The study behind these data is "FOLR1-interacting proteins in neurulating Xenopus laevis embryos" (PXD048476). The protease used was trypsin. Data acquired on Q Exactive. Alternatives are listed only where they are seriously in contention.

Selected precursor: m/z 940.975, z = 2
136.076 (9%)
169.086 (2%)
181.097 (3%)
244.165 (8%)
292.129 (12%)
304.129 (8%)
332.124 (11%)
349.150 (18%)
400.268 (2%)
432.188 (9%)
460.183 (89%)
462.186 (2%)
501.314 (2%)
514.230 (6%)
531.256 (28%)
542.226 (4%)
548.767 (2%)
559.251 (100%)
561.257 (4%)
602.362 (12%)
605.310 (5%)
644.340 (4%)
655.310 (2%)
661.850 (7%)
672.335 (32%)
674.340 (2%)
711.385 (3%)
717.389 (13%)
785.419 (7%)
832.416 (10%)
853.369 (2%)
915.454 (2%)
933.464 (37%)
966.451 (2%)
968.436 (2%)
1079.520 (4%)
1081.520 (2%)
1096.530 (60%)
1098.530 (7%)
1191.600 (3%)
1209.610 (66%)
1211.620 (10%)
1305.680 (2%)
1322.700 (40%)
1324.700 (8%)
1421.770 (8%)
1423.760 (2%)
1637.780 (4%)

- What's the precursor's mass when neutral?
  1879.935 Da = 2 × (m/z − 1.00728).

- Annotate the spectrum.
  m/z 244.165: y(2)
m/z 400.268: y(3)
m/z 501.314: y(4)
m/z 602.362: y(5)
m/z 717.389: y(6)
m/z 832.416: y(7)
m/z 933.464: y(8)
m/z 1096.530: y(9)
m/z 548.767: y(9)^2
m/z 1209.610: y(10)
m/z 605.310: y(10)^2
m/z 1322.700: y(11)
m/z 661.850: y(11)^2
m/z 1421.770: y(12)
m/z 711.385: y(12)^2
m/z 332.124: b(3)
m/z 460.183: b(4)
m/z 559.251: b(5)
m/z 672.335: b(6)
m/z 785.419: b(7)
m/z 1637.780: b(14)
m/z 915.454: y(8)-18
m/z 1191.600: y(10)-18
m/z 1305.680: y(11)-17
m/z 542.226: b(5)-17
m/z 655.310: b(6)-17
m/z 304.129: a(3)
m/z 432.188: a(4)
m/z 531.256: a(5)
m/z 644.340: a(6)
m/z 292.129: int YQ
m/z 349.150: int GYQ
m/z 136.076: immonium Y

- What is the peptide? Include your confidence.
  (-17.03)-QGYQVILYTDDTTRPK (99%)